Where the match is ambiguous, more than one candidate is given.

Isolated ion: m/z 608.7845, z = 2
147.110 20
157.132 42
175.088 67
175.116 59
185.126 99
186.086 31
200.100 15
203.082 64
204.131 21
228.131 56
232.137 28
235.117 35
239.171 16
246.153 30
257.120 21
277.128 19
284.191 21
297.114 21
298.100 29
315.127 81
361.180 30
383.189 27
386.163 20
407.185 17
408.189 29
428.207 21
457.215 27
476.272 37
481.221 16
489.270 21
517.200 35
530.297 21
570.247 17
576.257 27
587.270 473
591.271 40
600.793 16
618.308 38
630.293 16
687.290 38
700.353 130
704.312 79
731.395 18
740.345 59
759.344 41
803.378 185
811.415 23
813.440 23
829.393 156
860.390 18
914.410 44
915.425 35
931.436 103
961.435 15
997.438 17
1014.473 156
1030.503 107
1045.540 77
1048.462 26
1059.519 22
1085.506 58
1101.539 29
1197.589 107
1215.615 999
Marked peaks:
587.270: y(5)
829.393: y(7)
1014.473: y(9)
700.353: y(6)
315.127: internal GQE
175.088: a(2)
203.082: b(2)
175.116: y(1)
1085.506: y(10)
517.200: b(5)
361.180: y(3)
232.137: y(2)
428.207: internal GQEI
297.114: internal GQE-H2O
257.120: internal AGQ
386.163: internal AGQE
997.438: y(9)-NH3
570.247: y(5)-NH3
Proposed sequence: MAGQEIPEEGR (prob. 0.99)
Calculated monoisotopic mass: 1215.5554 Da
Protein match: WW domain-binding protein 11 (WBP11, Q9Y2W2)
Position in protein: 337-347

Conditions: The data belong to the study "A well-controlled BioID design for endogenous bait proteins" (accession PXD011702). The origin of the sample is Homo sapiens. Sample conditions: strain: HCT116; material: cells; treatment: doxorubicin and biotin; dose: doxorubicin 1 µM; biotin 50 µM; time: 24 h; medium: McCoy's 5A with dialyzed FBS; extract: streptavidin enrichment of biotinylated proteins. The proteins were cleaved with trypsin. The peptides were measured on Q Exactive. Charge deconvolution was applied to those fragments whose charge was readable.